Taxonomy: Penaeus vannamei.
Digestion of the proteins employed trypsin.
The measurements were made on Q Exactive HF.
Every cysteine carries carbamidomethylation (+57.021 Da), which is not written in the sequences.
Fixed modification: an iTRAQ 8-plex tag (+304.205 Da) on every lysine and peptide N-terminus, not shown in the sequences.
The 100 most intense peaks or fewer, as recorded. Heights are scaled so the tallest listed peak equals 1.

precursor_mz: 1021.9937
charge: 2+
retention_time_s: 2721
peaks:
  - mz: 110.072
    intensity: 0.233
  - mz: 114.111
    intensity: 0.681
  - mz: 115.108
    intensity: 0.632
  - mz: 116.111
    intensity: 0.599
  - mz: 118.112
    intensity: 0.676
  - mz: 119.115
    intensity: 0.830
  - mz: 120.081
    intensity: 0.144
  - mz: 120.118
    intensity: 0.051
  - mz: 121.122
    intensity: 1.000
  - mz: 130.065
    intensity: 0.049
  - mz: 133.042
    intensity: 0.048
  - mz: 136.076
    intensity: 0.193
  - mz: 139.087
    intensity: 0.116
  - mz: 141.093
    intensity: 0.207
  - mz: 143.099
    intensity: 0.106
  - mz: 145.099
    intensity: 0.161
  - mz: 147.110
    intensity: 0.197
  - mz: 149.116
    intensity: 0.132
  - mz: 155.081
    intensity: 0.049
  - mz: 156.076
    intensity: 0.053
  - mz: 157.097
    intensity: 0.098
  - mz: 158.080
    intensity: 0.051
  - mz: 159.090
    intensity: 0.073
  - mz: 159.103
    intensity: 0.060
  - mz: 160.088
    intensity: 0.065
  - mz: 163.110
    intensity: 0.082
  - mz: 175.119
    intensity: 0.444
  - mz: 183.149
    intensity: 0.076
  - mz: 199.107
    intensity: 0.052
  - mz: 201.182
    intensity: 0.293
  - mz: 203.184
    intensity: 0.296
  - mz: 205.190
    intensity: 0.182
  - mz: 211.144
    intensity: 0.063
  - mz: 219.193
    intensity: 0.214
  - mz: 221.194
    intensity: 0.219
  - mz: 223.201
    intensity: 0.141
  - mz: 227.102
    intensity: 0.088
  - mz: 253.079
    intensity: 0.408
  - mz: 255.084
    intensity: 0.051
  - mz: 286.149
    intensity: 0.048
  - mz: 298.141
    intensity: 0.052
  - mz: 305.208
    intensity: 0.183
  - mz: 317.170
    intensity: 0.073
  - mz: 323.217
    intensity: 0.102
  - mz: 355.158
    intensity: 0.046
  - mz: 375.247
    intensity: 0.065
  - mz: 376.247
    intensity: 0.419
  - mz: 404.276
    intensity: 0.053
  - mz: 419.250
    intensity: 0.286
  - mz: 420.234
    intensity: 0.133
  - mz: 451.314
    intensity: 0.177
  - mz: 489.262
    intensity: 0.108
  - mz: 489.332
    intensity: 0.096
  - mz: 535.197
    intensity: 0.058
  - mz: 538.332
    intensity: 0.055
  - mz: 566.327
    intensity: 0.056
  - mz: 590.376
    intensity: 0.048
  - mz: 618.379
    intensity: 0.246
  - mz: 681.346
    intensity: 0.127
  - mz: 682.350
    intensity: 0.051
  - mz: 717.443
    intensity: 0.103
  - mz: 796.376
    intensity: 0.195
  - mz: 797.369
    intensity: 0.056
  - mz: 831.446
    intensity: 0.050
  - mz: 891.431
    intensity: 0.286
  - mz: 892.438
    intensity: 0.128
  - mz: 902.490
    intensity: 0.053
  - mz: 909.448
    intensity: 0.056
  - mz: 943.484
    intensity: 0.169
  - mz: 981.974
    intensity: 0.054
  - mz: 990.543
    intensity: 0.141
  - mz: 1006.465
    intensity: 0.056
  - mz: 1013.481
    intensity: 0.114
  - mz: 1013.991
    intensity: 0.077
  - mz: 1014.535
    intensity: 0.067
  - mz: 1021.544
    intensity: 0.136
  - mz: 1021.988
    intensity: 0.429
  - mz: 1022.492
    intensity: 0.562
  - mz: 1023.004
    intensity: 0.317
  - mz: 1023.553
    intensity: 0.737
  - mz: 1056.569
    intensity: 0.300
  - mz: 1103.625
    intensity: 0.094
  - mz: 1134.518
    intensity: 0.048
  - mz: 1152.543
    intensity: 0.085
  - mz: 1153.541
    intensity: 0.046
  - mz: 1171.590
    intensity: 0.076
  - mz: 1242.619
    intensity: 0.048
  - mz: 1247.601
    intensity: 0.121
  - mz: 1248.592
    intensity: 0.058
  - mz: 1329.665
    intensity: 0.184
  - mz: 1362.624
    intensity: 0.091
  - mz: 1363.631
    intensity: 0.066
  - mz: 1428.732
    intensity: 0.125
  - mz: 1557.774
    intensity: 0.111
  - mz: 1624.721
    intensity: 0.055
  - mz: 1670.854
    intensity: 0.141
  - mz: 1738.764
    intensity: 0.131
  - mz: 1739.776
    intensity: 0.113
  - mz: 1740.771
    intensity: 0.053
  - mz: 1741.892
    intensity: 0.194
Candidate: NFDDIQDSWESVQR (confidence 0.99)
PTMs: only the fixed ones; Formula: C81[13C]7H131N24[15N]O31; Calculated mass: 2041.9648 Da; Mass error: +3.9 ppm; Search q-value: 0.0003; From protein: Alpha-galactosidase (C7M84_017177, A0A423SKV4); Neutral mass: 2041.973 Da; Residues whose order the peaks leave open: S8-Q13
Ion assignments: [(121.122, "reporter ion"), (119.115, "reporter ion"), (114.111, "reporter ion"), (118.112, "reporter ion"), (115.108, "reporter ion"), (116.111, "reporter ion"), (1022.492, "prec^2 iso1"), (175.119, "y1"), (1021.988, "prec^2"), (891.431, "y7"), (419.250, "b1"), (796.376, "b4"), (892.438, "y7 iso1"), (681.346, "b3"), (1247.601, "y10"), (1013.481, "prec-NH3^2"), (1362.624, "y11"), (1152.543, "b7"), (1013.991, "prec-NH3^2 iso1"), (159.090, "W immonium"), (1363.631, "y11 iso1"), (1006.465, "y8"), (566.327, "b2"), (909.448, "b5"), (1624.721, "y13"), (538.332, "a2"), (120.118, "reporter ion"), (682.350, "b3 iso1"), (1134.518, "y9"), (286.149, "y2-NH3"), (1153.541, "b7 iso1")]